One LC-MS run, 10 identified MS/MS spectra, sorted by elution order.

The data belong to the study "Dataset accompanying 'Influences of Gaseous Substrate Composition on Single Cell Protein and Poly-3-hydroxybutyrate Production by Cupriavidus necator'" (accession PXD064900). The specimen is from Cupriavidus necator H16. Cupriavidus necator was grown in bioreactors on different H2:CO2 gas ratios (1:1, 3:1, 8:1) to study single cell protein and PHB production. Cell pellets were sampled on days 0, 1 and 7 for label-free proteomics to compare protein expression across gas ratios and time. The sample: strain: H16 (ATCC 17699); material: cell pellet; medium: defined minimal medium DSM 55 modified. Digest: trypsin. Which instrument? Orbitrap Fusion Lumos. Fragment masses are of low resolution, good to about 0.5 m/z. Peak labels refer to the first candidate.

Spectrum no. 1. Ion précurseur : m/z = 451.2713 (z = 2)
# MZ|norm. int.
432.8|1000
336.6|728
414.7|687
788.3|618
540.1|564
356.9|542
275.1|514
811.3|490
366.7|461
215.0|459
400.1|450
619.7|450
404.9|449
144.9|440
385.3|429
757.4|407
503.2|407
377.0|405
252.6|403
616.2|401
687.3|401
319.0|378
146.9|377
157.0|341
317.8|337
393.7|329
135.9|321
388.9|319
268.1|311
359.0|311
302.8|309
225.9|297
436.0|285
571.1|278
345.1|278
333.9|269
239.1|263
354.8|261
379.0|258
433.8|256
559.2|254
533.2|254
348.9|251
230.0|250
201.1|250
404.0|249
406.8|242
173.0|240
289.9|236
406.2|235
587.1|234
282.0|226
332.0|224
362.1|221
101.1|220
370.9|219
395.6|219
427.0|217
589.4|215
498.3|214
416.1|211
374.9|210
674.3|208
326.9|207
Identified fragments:
- 146.9: y1 +K
- 275.1: y2 +Q
- 404.0: y3 +E
- 503.2: y4 +V
- 616.2: y5 +L
- 687.3: y6 +A
- 788.3: y7 +T
- 215.0: b2 +IT
- 498.3: b5 +ALV
Peptide candidates:
#1 ITALVEQK	confident
Theoretical neutral mass: 900.5280 Da

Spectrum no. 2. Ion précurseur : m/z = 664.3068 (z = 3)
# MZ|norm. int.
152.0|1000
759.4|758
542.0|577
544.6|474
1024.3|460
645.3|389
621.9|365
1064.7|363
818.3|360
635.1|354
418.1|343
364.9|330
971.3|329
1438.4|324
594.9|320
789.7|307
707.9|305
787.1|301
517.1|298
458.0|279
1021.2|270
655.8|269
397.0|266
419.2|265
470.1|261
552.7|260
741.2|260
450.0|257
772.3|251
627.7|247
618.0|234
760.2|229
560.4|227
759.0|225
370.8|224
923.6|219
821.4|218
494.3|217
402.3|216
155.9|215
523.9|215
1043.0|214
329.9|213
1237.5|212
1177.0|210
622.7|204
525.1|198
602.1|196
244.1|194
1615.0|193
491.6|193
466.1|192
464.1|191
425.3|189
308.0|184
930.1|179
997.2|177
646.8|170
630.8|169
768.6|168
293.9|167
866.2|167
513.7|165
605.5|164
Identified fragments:
- 244.1: y2 +PK
- 418.1: y4 +SS
- 759.4: y7 +PED
- 450.0: b5
- 787.1: b14(2+)
- 645.3: y6-NH3
- 760.2: y7+i
Peptide candidates:
#1 SGFGTKYEM[Oxidation]SKPEDSSPK	probable
Theoretical neutral mass: 1989.8990 Da

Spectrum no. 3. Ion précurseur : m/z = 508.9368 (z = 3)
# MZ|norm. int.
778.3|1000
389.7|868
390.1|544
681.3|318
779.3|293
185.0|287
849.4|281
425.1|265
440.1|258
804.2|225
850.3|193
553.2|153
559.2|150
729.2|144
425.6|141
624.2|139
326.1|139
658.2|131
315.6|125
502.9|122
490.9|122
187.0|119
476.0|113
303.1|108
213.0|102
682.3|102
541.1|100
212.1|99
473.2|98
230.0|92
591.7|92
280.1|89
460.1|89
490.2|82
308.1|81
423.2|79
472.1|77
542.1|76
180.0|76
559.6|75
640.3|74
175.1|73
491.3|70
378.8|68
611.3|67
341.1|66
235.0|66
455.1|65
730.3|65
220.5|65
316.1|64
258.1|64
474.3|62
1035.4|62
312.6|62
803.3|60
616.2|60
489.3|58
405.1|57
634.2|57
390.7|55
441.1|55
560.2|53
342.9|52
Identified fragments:
- 175.1: y1 +R
- 303.1: y2 +Q
- 440.1: y3 +H
- 553.2: y4 +L
- 624.2: y5 +A
- 312.6: y5(2+)
- 681.3: y6 +G
- 341.1: y6(2+)
- 778.3: y7 +P
- 389.7: y7(2+)
- 849.4: y8 +A
- 425.1: y8(2+)
- 1035.4: y10 +SV
- 591.7: y11(2+) +M[Oxidation]
- 230.0: b2 +QT
- 490.2: b4 +LM[Oxidation]
- 213.0: b2-NH3
- 326.1: b3-NH3
- 472.1: b4-H2O
- 473.2: b4-NH3
- 559.2: b5-H2O
- 658.2: b6-H2O
- 729.2: b7-H2O
- 502.9: precursor-H2O(3+)
- 441.1: y3+i
- 682.3: y6+i
- 779.3: y7+i
- 850.3: y8+i
Peptide candidates:
#1 QTLM[Oxidation]SVAPGALHQR	confident
Theoretical neutral mass: 1523.7878 Da

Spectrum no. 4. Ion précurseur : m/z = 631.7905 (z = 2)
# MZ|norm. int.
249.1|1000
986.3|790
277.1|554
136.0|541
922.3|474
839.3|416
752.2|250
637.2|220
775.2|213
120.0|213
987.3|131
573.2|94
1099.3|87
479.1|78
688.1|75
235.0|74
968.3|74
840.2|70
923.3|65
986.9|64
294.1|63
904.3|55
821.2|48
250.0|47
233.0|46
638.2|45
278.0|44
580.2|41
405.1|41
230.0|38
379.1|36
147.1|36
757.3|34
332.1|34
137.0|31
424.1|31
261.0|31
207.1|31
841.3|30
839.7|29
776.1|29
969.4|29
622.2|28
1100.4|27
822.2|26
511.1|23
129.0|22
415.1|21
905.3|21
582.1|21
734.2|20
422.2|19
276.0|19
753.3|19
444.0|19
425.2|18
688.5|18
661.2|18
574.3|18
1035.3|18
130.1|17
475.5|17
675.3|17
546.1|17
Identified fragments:
- 147.1: y1 +K
- 294.1: y2 +M[Oxidation]
- 422.2: y3 +Q
- 479.1: y4 +G
- 580.2: y5 +T
- 637.2: y6 +G
- 752.2: y7 +D
- 839.3: y8 +S
- 986.3: y9 +F
- 277.1: b2 +YL
- 424.1: b3 +F
- 511.1: b4 +S
- 841.3: b8
- 129.0: y1-H2O
- 276.0: y2-H2O
- 405.1: y3-NH3
- 734.2: y7-H2O
- 821.2: y8-H2O
- 968.3: y9-H2O
- 249.1: a2
- 1099.3: y10 or b10-NH3
- 120.0: immonium F
- 638.2: y6+i
- 753.3: y7+i
Peptide candidates:
#1 YLFSDGTGQM[Oxidation]K	confident
Theoretical neutral mass: 1261.5649 Da

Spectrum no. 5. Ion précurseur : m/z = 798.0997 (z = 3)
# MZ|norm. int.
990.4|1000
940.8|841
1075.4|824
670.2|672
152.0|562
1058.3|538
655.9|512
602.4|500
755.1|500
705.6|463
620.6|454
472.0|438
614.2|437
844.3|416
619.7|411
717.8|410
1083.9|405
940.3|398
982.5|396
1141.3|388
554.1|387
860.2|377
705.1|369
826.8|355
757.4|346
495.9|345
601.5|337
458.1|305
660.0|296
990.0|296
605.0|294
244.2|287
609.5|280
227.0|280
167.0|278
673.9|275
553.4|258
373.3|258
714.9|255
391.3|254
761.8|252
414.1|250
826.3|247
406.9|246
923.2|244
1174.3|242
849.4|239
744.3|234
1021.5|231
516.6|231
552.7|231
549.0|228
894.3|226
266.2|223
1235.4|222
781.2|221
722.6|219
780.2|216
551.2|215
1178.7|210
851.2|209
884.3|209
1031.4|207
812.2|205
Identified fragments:
- 620.6: y12(2+)
- 670.2: y13(2+) +V
- 761.8: y15(2+) +PS
- 826.8: y16(2+) +E
- 884.3: y17(2+) +D
- 940.8: y18(2+) +L
- 990.4: y19(2+) +V
- 1075.4: y21(2+) +GI
- 244.2: b2 +DK
- 982.5: b19(2+)
- 1031.4: b20(2+) +P
- 227.0: b2-NH3
- 414.1: b4 or y12(3+)
Peptide candidates:
#1 DKGIVLDEPSVVAIRQEGGPNAK	probable
Theoretical neutral mass: 2391.2758 Da

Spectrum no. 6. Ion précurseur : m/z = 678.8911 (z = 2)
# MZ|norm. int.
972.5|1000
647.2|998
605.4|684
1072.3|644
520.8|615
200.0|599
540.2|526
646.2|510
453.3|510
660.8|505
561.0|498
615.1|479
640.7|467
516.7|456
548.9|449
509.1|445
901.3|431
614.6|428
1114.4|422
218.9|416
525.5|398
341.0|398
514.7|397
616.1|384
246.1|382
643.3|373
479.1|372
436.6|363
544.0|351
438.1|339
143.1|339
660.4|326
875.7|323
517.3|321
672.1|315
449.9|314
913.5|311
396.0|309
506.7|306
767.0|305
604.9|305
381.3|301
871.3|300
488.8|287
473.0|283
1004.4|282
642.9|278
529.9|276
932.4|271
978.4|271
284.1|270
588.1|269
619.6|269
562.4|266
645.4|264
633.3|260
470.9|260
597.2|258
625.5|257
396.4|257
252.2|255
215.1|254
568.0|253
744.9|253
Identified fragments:
- 646.2: y6
- 901.3: y9 +ALA
- 972.5: y10 +A
- 438.1: b5-H2O
- 509.1: b6-H2O
Peptide candidates:
#1 LATVAALAPSDLSK	probable
Theoretical neutral mass: 1355.7660 Da

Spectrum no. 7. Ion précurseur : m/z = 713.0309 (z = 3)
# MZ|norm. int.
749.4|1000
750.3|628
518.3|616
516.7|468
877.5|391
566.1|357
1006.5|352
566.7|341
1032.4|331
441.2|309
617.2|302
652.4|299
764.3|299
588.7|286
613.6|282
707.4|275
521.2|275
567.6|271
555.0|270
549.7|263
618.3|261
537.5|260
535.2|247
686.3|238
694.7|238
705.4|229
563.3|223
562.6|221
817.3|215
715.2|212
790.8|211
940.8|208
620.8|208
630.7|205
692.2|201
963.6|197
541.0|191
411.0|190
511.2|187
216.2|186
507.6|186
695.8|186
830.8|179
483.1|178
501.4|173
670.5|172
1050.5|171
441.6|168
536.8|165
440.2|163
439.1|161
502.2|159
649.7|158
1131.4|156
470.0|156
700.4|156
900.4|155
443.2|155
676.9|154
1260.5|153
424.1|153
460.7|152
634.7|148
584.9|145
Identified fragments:
- 518.3: y4
- 617.2: y5 +V
- 764.3: y6 +M[Oxidation]
- 877.5: y7 +I
- 1006.5: y8 +E
- 817.3: b7
- 1032.4: b9 +TN
- 516.7: b9(2+)
- 566.1: b10(2+) +V
- 1260.5: b11 +E
- 630.7: b11(2+)
- 686.3: b6-H2O
- 900.4: b8-H2O
Peptide candidates:
#1 VRDEM[Oxidation]GLTNVEIM[Oxidation]VPFVR	probable
Theoretical neutral mass: 2136.0707 Da

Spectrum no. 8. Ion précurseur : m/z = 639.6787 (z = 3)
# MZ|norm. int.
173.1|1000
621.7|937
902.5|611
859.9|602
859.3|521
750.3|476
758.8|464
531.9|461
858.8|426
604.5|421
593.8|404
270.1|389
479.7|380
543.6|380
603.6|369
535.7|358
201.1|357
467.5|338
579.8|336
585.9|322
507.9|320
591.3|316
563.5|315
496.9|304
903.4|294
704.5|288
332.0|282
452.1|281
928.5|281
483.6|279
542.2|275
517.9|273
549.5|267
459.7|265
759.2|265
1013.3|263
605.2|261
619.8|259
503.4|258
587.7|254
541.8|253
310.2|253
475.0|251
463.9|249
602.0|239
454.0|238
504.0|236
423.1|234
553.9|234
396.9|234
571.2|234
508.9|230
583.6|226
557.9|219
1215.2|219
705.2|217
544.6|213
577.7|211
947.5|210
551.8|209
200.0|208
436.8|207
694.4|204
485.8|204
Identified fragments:
- 310.2: y2 +YK
- 423.1: y3 +L
- 591.3: y5 +PA
- 704.5: y6 +L
- 947.5: y8 +KD
- 579.8: y10(2+) +PL
- 694.4: y12(2+) +DD
- 758.8: y13(2+) +E
- 859.3: y15(2+) +SL
- 902.5: y16(2+) +S
- 201.1: b2 +LS
- 485.8: b9(2+)
- 173.1: a2
Peptide candidates:
#1 LSSLEDDPLKDLPALYK	confident
Theoretical neutral mass: 1916.0143 Da

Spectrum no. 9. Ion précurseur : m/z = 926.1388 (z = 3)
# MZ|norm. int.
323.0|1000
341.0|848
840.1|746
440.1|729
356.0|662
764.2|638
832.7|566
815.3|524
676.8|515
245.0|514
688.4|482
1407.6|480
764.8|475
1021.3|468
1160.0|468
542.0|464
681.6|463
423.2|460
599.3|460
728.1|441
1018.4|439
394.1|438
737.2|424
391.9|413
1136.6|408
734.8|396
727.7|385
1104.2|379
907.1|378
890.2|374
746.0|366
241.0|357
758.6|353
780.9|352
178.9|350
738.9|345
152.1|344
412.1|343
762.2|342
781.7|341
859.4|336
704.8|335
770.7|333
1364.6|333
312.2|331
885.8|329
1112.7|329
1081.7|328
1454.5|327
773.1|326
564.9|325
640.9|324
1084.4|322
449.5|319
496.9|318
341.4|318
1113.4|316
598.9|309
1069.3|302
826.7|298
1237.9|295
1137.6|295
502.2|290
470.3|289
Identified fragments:
- 502.2: y5
- 688.4: y7 +AD
- 1021.3: y10 +YLG
- 1136.6: y11 +D
- 1237.9: y12 +T
- 1407.6: y14 +GI
- 1084.4: y23(2+)
- 1112.7: y24(2+) +G
- 341.0: b4
- 440.1: b5 +V
- 770.7: b18(2+)
- 1137.6: y11+i
Peptide candidates:
#1 [Gln->pyro-Glu]-QGATVIGTATSEAGAAGITDYLGADGLKGK	probable
Theoretical neutral mass: 2775.3927 Da

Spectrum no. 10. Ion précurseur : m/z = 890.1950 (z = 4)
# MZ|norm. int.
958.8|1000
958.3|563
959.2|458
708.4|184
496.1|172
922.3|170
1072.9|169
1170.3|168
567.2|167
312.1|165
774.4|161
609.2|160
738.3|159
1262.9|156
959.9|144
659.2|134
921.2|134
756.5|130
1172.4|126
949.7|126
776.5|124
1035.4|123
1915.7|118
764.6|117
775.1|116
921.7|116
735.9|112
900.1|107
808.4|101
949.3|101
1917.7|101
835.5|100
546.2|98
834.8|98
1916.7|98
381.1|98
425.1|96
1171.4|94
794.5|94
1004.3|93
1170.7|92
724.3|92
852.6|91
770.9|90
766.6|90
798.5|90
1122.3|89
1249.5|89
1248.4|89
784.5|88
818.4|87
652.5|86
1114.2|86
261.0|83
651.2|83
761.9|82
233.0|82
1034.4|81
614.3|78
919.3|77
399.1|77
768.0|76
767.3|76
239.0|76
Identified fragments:
- 1004.3: y8
- 1248.4: y10 +ED
- 1915.7: y17
- 958.8: y17(2+)
- 1072.9: y19(2+) +DI
- 1122.3: y20(2+) +V
- 1170.3: y21(2+) +P
- 1262.9: y23(2+) +PS
- 261.0: b2 +M[Oxidation]L
- 546.2: b5 +DAV
- 659.2: b6 +I
- 774.4: b7 +D
- 921.2: b8 +F
- 1034.4: b9 +L
- 919.3: b17(2+)
- 399.1: y3-H2O
- 949.3: y17-H2O(2+)
- 233.0: a2
- 1916.7: y17+i
Peptide candidates:
#1 M[Oxidation]LDAVIDFLPSPVDIPPVTGTDEDDSEKKLER	probable
Theoretical neutral mass: 3556.7495 Da